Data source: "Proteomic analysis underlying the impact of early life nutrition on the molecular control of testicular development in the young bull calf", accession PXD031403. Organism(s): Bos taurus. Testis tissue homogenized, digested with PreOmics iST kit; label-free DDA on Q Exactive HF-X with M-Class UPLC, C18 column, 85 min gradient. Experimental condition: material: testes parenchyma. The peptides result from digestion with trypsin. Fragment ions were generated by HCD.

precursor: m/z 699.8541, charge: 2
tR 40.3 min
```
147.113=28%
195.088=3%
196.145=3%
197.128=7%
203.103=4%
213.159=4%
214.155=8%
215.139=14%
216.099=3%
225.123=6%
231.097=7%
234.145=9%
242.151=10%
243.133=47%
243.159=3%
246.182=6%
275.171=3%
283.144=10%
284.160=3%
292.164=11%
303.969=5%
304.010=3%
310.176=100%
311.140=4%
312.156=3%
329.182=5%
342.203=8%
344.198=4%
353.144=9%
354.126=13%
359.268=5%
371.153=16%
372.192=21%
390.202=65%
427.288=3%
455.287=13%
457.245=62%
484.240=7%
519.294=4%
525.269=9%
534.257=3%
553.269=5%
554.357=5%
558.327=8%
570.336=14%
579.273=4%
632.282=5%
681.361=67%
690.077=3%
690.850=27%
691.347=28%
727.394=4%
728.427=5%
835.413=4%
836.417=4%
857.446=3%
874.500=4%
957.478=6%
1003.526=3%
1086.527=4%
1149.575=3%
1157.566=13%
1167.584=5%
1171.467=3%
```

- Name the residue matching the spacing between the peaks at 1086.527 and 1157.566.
  A gap of 71.039 fits alanine (A), residue mass 71.037.

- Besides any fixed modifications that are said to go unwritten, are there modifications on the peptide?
  The answer is no.

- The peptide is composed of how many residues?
  It contains 12 residues.

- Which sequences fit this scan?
  QLAETEAHWVSK
How sure: 0.99

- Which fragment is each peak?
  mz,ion
147.113,y1
214.155,a2
225.123,b2-NH3
234.145,y2
242.151,b2
519.294,y4
525.269,b5-H2O
690.850,precursor-H2O++
691.347,precursor-NH3++
727.394,y6
957.478,y8
1086.527,y9
1157.566,y10